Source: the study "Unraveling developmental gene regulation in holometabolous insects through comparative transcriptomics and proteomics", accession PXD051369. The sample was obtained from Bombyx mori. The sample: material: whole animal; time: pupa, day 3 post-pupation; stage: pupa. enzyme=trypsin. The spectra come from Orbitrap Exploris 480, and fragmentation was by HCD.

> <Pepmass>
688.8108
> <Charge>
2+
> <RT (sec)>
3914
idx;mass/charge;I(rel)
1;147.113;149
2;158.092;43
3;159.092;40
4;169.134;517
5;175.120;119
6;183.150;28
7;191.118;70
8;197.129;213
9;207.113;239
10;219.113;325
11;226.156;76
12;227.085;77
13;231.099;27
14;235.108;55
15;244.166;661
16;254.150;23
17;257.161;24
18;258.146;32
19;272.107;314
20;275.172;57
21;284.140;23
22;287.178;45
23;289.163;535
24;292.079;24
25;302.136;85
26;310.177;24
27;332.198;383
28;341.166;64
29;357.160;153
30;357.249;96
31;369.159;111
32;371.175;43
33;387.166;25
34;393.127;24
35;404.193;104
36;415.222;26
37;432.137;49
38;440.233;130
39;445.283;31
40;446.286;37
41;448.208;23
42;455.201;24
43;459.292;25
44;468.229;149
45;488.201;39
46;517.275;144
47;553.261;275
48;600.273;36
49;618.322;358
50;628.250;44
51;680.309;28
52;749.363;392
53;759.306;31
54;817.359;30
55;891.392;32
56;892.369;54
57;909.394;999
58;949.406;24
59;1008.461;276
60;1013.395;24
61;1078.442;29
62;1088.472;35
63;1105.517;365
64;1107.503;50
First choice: C(pyrocam)KPVC(cam)MTLDGGR
How sure: 75%
Interpreted peaks: y1-NH3 (158.092); int PV-CO (169.134); y1 (175.120); int PV (197.129); int KP (226.156); b2 (272.107); y3 (289.163); int C(cam)M (292.079); a3 (341.166); int PVC(cam) (357.160); b3 (369.159); y4-NH3 (387.166); int C(cam)MT (393.127); y4 (404.193); a4 (440.233); y8 2+ (455.201); b4 (468.229); int PVC(cam)M (488.201); y5 (517.275); y10 2+ (553.261); y6 (618.322); y7 (749.363); b6 (759.306); y8-H2O (891.392); y8-NH3 (892.369); y8 (909.394); y9 (1008.461); y10 (1105.517)